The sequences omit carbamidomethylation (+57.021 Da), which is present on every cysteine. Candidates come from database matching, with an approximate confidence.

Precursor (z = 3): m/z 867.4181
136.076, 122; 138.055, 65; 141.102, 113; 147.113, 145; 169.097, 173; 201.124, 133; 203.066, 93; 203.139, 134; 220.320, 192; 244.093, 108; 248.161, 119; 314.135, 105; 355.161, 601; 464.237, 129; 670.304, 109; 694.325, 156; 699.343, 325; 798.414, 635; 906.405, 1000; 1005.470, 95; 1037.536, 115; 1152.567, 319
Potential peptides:
  GVQREEVPAADLSDQVPDTESETK	highly likely, 90%
PTMs: none; Calculated mass: 2599.2249 Da; Mass error: +2.9 ppm; Bond coverage: 10 of 23; Measured neutral mass: 2599.232 Da; Peptide ends: one end was not made by the enzyme; Order not fixed by the main ion series: G1-E6, P8-A10, L12-Q15, P17-D18, T19-E20, S21-E22
Fragment assignments:
136.076, 122 "n/a"; 138.055, 65 "n/a"; 141.102, 113 "PA-CO internal"; 147.113, 145 "y1"; 169.097, 173 "PA internal"; 201.124, 133 "LS internal"; 203.066, 93 "SD internal"; 203.139, 134 "n/a"; 220.320, 192 "n/a"; 244.093, 108 "DQ internal"; 248.161, 119 "y2"; 314.135, 105 "PDT internal"; 355.161, 601 "PAAD internal"; 464.237, 129 "y4"; 670.304, 109 "n/a"; 694.325, 156 "y6"; 699.343, 325 "b6"; 798.414, 635 "b7"; 906.405, 1000 "y8"; 1005.470, 95 "y9"; 1037.536, 115 "b10"; 1152.567, 319 "b11"

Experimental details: The sample comes from Equus caballus. Experimental condition: material: synovial fluid; health: healthy; collection: post mortem, abattoir; extract: ProteoMiner low-abundance protein enrichment, on-bead tryptic digest. Digestion enzyme: trypsin. The instrument was Q Exactive.